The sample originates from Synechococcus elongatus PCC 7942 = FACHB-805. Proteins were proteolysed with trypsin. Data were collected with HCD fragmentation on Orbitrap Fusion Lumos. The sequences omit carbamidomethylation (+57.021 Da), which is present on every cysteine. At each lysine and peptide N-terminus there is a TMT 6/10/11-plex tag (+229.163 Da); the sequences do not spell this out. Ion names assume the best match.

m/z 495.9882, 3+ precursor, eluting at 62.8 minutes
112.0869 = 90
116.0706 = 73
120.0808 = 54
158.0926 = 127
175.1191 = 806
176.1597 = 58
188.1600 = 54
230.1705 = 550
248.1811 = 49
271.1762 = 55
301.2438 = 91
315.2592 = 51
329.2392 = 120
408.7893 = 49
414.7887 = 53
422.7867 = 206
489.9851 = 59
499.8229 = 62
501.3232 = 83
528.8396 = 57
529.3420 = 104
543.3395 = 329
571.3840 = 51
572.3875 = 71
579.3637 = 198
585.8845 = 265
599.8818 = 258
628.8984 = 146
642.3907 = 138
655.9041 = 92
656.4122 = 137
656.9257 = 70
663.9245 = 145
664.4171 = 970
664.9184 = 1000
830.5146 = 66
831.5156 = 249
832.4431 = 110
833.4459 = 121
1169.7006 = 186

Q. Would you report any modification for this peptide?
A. The answer is no.

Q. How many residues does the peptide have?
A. 10 residues in total.

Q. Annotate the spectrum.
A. y1 +R at 175.1191, y6 at 642.3907, y8++ +GK at 528.8396, y9++ +T at 579.3637, b1 +V at 329.2392, b4++ +TGK at 422.7867, b6++ +PG at 499.8229, b7++ +S at 543.3395, b8++ +L at 599.8818, y1-NH3 at 158.0926, y2-NH3 at 271.1762, a1 at 301.2438, parent-H2O+++ at 489.9851, R-NH3 immonium at 112.0869, tag ion at 230.1705

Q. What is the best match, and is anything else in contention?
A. VTGKPGSLLR (99%)

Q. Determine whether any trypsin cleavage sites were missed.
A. No site was missed.